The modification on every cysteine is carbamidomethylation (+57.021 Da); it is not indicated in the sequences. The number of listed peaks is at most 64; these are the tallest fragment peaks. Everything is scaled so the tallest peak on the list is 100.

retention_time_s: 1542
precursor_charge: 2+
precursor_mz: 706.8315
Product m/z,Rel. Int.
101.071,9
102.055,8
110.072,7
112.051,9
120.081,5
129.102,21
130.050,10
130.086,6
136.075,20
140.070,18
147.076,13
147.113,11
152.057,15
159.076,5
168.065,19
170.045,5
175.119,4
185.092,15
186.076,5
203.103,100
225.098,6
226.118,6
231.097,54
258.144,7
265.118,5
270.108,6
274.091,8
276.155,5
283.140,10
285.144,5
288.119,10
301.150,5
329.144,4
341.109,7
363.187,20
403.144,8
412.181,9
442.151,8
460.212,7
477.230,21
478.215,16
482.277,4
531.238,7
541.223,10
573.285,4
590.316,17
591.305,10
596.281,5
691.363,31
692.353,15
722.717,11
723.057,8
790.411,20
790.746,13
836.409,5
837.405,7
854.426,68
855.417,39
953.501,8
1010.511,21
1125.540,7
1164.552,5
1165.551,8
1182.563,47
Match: TEGDGVYTLNSEK (very strong, 99%)
Modified residues: none
Error: +1.2 ppm
Matched intensity: 59%
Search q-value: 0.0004
Neutral mass: 1411.648 Da
Fragment ions: 147.113: y1 | 276.155: y2 | 363.187: y3 | 477.230: y4 | 590.316: y5 | 691.363: y6 | 854.426: y7 | 953.501: y8 | 1010.511: y9 | 1125.540: y10 | 1182.563: y11 | 231.097: b2 | 288.119: b3 | 403.144: b4 | 129.102: y1-18 | 130.086: y1-17 | 258.144: y2-18 | 573.285: y5-17 | 836.409: y7-18 | 837.405: y7-17 | 1164.552: y11-18 | 270.108: b3-18 | 541.223: b6-18 | 203.103: a2 | 265.118: internal YT | 329.144: internal GDGV | 102.055: immonium E | 136.075: immonium Y

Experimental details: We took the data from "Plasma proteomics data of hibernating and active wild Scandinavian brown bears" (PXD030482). The sample material stems from Ursus arctos arctos. Plasma proteomics of wild subadult Scandinavian brown bears sampled during hibernation (winter) and in the active state (summer). Paired winter and summer samples from the same bears allow identification of proteins linked to hibernation physiology. Conditions of this sample: material: blood plasma (EDTA); extract: 50K MWCO filter permeate. The enzyme used for digestion was trypsin. Instrument: Q Exactive HF; fragmentation: HCD.